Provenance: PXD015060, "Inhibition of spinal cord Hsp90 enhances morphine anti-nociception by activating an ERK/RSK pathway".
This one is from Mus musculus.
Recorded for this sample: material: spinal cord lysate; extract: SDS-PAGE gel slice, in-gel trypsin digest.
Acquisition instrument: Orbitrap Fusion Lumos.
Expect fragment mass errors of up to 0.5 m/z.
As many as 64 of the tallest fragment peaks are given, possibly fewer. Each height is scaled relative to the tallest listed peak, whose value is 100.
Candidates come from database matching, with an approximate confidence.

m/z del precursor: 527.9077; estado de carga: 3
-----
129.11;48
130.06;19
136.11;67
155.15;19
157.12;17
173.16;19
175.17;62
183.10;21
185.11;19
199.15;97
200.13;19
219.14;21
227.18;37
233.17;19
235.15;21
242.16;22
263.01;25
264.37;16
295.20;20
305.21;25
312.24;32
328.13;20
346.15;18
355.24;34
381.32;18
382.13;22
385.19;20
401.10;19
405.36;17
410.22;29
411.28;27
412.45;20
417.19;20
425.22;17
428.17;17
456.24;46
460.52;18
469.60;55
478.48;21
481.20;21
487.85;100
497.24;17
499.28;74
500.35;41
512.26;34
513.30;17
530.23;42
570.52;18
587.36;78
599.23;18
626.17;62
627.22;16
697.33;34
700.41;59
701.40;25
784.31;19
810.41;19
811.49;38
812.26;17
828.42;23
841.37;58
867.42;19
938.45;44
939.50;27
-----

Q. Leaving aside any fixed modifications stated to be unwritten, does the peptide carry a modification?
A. Yes, it has oxidation on M1.

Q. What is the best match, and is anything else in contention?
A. M(ox)DFAYPGSANSLHR
Chance of being right: 0.99

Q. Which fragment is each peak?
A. y1 at 175.17; y2 at 312.24; y3 at 425.22; y4 at 512.26; y5 at 626.17; y6 at 697.33; y7 at 784.31; y8 at 841.37; y9 at 938.45; b2 at 263.01; b3 at 410.22; b4 at 481.20; y2-NH3 at 295.20; a2 at 235.15; a3 at 382.13; y9++ or b9-H2O++ at 469.60; Y immonium at 136.11; y5 13C at 627.22; y9 13C at 939.50

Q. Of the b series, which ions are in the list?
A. b2, b3 and b4.

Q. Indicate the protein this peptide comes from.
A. Integrin beta-4 (Itgb4, A2A863), residues 1444 to 1457.

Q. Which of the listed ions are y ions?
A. y1, y2, y3, y4, y5, y6, y7, y8 and y9.